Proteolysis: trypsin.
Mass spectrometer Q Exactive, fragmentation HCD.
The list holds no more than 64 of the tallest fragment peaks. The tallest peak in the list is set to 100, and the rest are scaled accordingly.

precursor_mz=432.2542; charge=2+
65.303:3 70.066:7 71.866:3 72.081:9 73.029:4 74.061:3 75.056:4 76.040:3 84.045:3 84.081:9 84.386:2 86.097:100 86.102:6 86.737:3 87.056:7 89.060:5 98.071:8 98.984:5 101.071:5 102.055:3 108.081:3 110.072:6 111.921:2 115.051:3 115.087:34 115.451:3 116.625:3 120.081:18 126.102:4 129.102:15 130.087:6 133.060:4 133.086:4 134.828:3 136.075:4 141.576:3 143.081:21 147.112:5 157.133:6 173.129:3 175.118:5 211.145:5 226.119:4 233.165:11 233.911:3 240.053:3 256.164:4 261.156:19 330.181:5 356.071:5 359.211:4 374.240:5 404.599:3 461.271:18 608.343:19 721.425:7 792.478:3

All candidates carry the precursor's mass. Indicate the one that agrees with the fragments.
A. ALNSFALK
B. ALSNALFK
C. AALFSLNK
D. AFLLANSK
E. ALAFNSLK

Selected: C, AALFSLNK. Matched b and y ions: 1 for A, 1 for B, 8 for C, 1 for D and 4 for E.

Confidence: confident
Assignments: 84.081: imm. K-NH3, 86.097: imm. L/I, 87.056: imm. N, 115.087: a2, 120.081: imm. F, 129.102: y1-H2O, 130.087: y1-NH3, 143.081: b2, 147.112: y1, 256.164: b3, 261.156: y2, 374.240: y3, 461.271: y4, 608.343: y5, 721.425: y6